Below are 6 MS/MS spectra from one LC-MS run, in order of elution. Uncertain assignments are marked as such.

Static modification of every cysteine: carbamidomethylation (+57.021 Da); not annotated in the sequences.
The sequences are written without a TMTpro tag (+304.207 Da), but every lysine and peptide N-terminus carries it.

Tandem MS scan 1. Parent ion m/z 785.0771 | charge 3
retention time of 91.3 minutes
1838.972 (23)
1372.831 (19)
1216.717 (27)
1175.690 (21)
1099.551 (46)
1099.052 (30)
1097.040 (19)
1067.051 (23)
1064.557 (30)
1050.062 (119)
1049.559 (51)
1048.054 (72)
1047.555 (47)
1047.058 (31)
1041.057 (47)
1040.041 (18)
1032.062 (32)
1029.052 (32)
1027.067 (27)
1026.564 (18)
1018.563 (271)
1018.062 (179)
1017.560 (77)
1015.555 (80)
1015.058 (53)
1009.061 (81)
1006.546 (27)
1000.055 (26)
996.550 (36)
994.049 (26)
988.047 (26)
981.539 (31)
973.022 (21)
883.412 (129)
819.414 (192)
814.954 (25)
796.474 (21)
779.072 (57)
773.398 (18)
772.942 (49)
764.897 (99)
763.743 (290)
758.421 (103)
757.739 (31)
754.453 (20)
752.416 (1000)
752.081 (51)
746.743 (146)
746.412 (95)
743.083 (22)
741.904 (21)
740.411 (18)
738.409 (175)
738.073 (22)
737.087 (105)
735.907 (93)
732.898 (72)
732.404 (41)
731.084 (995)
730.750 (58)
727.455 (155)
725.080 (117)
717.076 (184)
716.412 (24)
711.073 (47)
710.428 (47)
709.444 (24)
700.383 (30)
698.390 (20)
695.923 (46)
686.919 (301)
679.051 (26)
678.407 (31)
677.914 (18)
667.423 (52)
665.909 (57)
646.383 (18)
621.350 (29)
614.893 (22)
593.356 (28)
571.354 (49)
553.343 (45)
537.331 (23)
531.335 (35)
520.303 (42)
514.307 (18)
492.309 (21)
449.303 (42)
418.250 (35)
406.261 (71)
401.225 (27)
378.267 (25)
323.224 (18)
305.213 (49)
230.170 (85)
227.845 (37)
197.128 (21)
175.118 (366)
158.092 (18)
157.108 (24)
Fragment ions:
157.11 y1-H2O
158.09 y1-NH3
175.12 y1
305.21 cleaved tag
378.27 a1
401.23 y3-NH3
406.26 b1
418.25 y3
492.31 a2
514.31 y4-NH3
520.30 b2
531.34 y4
553.34 int PVISR
593.36 a3
614.89 y8-H2O^2
621.35 b3
686.92 y10-H3PO4^2
698.39 y9-H2O^2
709.44 y6-H2O
710.43 y6-NH3
727.46 y6
735.91 y10^2
752.42 precursor-H3PO4^3
763.74 precursor-CH4SO^3
764.90 b9-H3PO4^2
779.07 precursor-H2O^3
796.47 y7-H2O
819.41 b5-CH4SO
883.41 b5
1041.06 b14-H3PO4^2
1372.83 y10-H3PO4
Putative peptide: TNTM(+15.99)N(+0.98)GS(+79.97)KSPVISRR
Match confidence: likely

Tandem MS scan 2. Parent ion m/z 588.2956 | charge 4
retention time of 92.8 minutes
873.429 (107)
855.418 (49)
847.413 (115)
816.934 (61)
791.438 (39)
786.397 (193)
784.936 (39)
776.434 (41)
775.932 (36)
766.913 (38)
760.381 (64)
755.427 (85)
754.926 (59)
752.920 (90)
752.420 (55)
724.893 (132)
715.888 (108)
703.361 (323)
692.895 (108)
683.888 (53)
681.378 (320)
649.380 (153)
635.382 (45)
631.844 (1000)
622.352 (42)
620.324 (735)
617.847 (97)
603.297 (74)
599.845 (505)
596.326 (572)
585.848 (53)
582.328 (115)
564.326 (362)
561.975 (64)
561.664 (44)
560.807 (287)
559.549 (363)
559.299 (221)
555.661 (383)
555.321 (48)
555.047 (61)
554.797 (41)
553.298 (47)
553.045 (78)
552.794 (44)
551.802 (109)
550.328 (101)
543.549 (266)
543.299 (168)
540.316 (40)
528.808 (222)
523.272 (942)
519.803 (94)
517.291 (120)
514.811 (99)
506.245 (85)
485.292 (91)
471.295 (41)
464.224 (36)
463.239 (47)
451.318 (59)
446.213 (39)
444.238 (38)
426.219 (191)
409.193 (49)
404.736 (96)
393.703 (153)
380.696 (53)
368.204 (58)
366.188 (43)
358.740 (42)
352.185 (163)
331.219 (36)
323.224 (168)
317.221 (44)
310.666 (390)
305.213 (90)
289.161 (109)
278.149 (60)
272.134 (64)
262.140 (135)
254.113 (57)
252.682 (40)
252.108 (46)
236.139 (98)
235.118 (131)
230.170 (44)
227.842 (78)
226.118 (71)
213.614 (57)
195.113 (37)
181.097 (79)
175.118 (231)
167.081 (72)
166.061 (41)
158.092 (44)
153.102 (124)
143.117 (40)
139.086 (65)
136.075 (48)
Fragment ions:
158.09 y1-NH3
175.12 y1
195.11 int PP
213.61 y3^2
226.12 int PQ
235.12 int PH
252.11 int HN
262.14 y4^2
272.13 y2-NH3
289.16 y2
305.21 cleaved tag
310.67 y5^2
331.22 b3^2
352.19 y6-H3PO4^2
404.74 b4^2
409.19 y3-NH3
426.22 y3
446.21 int PPHN
506.25 y4-NH3
517.29 b6^2
523.27 y4
551.80 b7-H2O^2
560.81 b7^2
596.33 b8^2
603.30 y5-NH3
620.32 y5
631.84 b9^2
681.38 b10^2
703.36 y6-H3PO4
715.89 b11-H2O^2
724.89 b11^2
791.44 b4-NH3
816.93 b13-H3PO4^2
Putative peptide: RLSM(+15.99)PQSAAVSTT(+79.97)PPHNR
Match confidence: confident
Taxon: Homo sapiens

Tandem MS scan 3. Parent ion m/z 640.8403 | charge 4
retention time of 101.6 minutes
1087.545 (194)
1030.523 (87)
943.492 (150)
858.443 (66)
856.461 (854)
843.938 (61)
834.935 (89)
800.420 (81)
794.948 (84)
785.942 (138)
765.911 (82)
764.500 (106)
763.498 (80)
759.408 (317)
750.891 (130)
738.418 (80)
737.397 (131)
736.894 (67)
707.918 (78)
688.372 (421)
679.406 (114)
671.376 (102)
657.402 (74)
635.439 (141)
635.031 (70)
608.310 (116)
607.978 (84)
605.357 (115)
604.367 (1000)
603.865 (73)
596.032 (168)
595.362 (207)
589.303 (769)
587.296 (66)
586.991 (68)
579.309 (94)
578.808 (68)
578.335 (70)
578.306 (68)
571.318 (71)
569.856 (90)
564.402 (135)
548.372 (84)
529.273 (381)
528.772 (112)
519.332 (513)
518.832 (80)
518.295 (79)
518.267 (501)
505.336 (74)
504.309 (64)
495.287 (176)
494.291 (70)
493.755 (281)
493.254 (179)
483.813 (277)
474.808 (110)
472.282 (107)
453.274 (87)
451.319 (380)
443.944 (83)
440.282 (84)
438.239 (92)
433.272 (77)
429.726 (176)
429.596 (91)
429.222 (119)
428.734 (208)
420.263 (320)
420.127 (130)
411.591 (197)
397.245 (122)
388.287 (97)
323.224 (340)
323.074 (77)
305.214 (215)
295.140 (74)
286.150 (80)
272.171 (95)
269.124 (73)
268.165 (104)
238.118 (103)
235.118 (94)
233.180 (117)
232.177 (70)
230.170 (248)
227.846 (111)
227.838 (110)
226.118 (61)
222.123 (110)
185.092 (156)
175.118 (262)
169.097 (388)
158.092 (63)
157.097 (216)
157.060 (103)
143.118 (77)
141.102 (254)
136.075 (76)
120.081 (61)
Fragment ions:
158.09 y1-NH3
175.12 y1
222.12 y4-H2O^2
226.12 int PAG
268.17 int PAV
286.15 y2-NH3
305.21 cleaved tag
428.73 y9^2
474.81 b4-H2O^2
483.81 b4^2
518.27 y5
519.33 b5^2
569.86 b6^2
589.30 y6
604.37 b7-H3PO4^2
688.37 y7
737.40 b9^2
759.41 y8
765.91 b10^2
800.42 b11-H2O^2
843.94 b12-H2O^2
856.46 y9
943.49 y10
1030.52 y11
1087.55 y12
Putative peptide: KAGTATS(+79.97)PAGSSPAVAGGTQR
Match confidence: probable
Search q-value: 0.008; Taxon: Homo sapiens

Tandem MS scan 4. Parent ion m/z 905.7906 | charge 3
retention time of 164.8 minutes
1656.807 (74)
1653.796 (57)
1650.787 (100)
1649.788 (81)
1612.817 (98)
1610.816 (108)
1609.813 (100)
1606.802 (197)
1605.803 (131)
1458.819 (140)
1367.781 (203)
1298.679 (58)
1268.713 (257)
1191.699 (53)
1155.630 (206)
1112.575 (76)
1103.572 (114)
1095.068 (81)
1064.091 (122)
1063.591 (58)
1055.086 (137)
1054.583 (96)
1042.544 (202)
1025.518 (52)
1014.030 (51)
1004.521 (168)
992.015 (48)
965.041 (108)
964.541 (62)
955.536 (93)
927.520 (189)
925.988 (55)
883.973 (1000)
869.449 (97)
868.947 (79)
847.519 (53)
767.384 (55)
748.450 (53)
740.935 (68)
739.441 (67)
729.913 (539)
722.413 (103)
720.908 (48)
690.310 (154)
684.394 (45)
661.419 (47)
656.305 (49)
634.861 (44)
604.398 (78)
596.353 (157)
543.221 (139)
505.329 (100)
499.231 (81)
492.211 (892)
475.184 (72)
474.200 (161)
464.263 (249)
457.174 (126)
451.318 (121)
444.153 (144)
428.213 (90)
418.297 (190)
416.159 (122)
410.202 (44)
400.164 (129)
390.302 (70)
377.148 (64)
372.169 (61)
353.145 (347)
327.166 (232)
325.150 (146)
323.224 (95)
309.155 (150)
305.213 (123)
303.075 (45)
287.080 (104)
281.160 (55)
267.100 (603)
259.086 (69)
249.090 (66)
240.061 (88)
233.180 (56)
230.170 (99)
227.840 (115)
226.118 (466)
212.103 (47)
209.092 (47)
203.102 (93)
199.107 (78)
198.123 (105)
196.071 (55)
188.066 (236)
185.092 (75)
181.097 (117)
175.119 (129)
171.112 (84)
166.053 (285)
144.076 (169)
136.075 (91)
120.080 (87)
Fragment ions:
166.05 y1
203.10 y2-CH4SO
249.09 y2-H2O
267.10 y2
305.21 cleaved tag
309.16 int TPQ-H2O
327.17 int TPQ
377.15 y3-H2O
390.30 a1
418.30 b1
428.21 y4-CH4SO
474.20 y4-H2O
475.18 y4-NH3
492.21 y4
505.33 b2
596.35 b9^2
604.40 b3
661.42 b4
690.31 y6
729.91 b12-H3PO4^2
748.45 b5
847.52 b6
868.95 b14-H2O^2
869.45 b14-H2O^2 isotope
925.99 b15-NH3^2
964.54 b17-H3PO4^2
965.04 b17-H3PO4^2 isotope
1004.52 b17-H2O^2
1063.59 b19-H3PO4^2
1064.09 b19-H3PO4^2 isotope
1103.57 b19-H2O^2
1112.58 b19^2
1191.70 b9
1458.82 b12-H3PO4
Putative peptide: LSVGSVTSRPST(+79.97)PTLGTPTPQTM(+15.99)
Match confidence: likely
Other candidates: LSVGSVTSRPS(+79.97)TPTLGTPTPQTM(+15.99) (unlikely)
Positional isomers that this scan does not fully resolve.
Taxon: Homo sapiens

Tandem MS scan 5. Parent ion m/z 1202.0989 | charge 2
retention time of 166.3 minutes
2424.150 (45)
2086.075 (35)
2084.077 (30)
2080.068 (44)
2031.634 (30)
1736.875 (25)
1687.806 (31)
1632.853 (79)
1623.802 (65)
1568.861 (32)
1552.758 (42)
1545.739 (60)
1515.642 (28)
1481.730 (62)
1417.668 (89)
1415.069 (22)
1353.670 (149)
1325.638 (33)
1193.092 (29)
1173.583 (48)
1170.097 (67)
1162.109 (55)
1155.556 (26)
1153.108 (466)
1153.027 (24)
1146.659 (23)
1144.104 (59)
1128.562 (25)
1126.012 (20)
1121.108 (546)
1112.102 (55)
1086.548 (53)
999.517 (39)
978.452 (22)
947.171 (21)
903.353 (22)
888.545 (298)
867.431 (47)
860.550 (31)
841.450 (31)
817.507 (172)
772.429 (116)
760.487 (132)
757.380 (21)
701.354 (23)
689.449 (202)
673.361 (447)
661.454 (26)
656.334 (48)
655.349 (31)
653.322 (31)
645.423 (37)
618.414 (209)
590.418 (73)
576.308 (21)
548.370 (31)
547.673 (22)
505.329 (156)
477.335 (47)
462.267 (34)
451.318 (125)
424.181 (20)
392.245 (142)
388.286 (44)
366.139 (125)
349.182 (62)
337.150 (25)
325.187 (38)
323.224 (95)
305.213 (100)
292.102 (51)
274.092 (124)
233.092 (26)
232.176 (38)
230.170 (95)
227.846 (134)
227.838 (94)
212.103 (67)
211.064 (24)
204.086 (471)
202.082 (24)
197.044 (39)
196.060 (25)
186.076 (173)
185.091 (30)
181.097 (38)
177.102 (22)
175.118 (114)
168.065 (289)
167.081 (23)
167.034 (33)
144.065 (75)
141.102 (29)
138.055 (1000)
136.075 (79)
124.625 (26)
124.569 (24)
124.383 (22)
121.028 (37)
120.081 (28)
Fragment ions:
175.12 y1
305.21 cleaved tag
325.19 int PNL
349.18 y3
392.25 b1
462.27 y4
477.34 a2
505.33 b2
576.31 y5
590.42 a3
618.41 b3
655.35 y6-H2O
656.33 y6-NH3
661.45 a4
673.36 y6
689.45 b4
760.49 b5
772.43 y7
817.51 b6
841.45 y8-H3PO4
860.55 a7
888.55 b7
999.52 y10-H3PO4
1086.55 y11-H3PO4
1153.11 precursor-H3PO4^2
1170.10 precursor-CH4SO^2
1173.58 y12-H3PO4
1193.09 precursor-H2O^2
1417.67 y14-H3PO4
1515.64 y14
1545.74 y16-H3PO4
1632.85 b15-H3PO4
1687.81 y18-H3PO4
Putative peptide: SLLAAGAPM(+15.99)SSSAS(+79.97)VPNLSSR
Match confidence: likely
Other candidates: SLLAAGAPM(+15.99)SSS(+79.97)ASVPNLSSR (unlikely)
Positional isomers that this scan does not fully resolve.
Taxon: Homo sapiens

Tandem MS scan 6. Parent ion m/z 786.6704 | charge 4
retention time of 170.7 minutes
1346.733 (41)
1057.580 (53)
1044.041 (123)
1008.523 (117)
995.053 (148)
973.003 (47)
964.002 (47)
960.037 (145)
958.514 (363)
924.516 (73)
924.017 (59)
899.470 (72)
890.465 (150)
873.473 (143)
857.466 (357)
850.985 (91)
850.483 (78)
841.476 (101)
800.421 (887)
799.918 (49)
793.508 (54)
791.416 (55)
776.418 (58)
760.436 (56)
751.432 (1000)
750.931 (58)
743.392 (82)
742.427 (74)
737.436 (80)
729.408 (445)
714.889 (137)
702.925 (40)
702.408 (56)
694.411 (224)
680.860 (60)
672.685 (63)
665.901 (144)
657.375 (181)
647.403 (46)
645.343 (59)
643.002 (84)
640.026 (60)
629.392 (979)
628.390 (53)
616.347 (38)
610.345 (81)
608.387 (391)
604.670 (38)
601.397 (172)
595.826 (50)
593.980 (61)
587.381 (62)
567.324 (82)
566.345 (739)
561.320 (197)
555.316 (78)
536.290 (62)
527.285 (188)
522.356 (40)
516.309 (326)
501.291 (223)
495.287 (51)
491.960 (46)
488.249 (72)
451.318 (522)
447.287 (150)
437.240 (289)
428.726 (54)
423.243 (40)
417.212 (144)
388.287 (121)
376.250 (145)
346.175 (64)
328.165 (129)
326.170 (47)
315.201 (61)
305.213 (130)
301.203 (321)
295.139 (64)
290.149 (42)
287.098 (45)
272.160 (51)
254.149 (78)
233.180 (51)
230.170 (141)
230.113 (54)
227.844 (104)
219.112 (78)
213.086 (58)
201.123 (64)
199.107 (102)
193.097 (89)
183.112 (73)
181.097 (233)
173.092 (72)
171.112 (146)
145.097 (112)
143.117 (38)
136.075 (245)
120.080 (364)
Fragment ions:
120.08 imm F
136.08 imm Y
143.12 int AV-CO
145.10 int TA-CO
171.11 int AV
173.09 int TA
183.11 int SL-H2O
201.12 int SL
213.09 int N(+0.98)P
219.11 int FA
230.11 int TAG
254.15 int ASL-H2O
272.16 int ASL
287.10 int NGN(+0.98)
290.15 int FAA
305.21 cleaved tag
376.25 b1
447.29 b2
451.32 y1
516.31 b3-H2O
566.35 y2
587.38 int PGK
608.39 b7-H2O^2
629.39 b4-H2O
647.40 b4
665.90 b8-NH3^2
694.41 b9-NH3^2
702.93 b9^2
729.41 y3
751.43 b10-H2O^2
760.44 b10^2
850.48 b12-H3PO4^2
850.99 b12-H3PO4^2 isotope
857.47 y5
873.47 int PGKNGN(+0.98)
890.47 b12-H2O^2
899.47 b12^2
924.02 b13-H3PO4^2
924.52 b13-H3PO4^2 isotope
958.51 y6
964.00 b13-H2O^2
973.00 b13^2
995.05 b15-H3PO4^2
1008.52 b14^2
1044.04 b15^2
1057.58 y7
1346.73 y10
Putative peptide: AASLPGKNGN(+0.98)PT(+79.97)FAAVTAGYDK
Match confidence: possible
Other candidates: AASLPGKN(+0.98)GNPT(+79.97)FAAVTAGYDK (unlikely)
Taxon: Homo sapiens

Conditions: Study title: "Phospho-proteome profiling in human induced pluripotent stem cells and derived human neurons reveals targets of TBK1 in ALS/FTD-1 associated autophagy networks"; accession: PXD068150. Organism: Homo sapiens. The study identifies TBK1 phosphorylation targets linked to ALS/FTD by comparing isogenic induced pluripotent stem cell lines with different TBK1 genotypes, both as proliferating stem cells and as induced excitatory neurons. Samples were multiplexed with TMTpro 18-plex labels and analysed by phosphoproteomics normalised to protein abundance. Sample details: method: TMTpro 18-plex, Orbitrap HCD MS2. Proteins were cut into peptides with trypsin. Frag. method: HCD.